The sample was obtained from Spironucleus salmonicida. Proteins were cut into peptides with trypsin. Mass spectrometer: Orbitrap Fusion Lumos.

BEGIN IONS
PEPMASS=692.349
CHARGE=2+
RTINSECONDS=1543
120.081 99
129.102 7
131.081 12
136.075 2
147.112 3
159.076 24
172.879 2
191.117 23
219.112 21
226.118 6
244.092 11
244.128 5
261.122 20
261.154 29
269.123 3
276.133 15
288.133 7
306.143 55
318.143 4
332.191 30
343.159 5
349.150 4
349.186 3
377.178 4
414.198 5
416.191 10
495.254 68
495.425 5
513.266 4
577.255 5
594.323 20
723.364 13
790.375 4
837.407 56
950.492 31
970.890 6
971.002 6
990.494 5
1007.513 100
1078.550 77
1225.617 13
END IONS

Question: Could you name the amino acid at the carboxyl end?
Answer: K (lysine).

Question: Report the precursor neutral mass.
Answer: 1382.683 Da, the result of (m/z minus 1.00728) times 2.

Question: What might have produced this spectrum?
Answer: SAFAGLNEVYANK
Confidence in the match: 99%

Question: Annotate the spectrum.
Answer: {"147.11": "y1", "261.15": "y2", "332.19": "y3", "495.25": "y4", "594.32": "y5", "723.36": "y6", "837.41": "y7", "950.49": "y8", "1007.51": "y9", "1078.55": "y10", "1225.62": "y11", "159.08": "b2", "306.14": "b3", "377.18": "b4", "790.38": "b8", "129.10": "y1-H2O", "244.13": "y2-NH3", "990.49": "y9-NH3", "288.13": "b3-H2O", "416.19": "b5-H2O", "131.08": "a2", "349.19": "a4", "191.12": "int(AF-CO)", "219.11": "int(AF)", "244.09": "int(NE)", "276.13": "int(FAG)", "343.16": "int(NEV)", "349.15": "int(YAN)", "414.20": "int(GLNE)", "120.08": "imm(F)", "136.08": "imm(Y)"}

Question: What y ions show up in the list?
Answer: y1, y2, y3, y4, y5, y6, y7, y8, y9, y10 and y11.

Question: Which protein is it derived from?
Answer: Large ribosomal subunit protein uL4 (SS50377_18866, V6LLG6), residues 241 to 253.

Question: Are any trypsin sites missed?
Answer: Zero.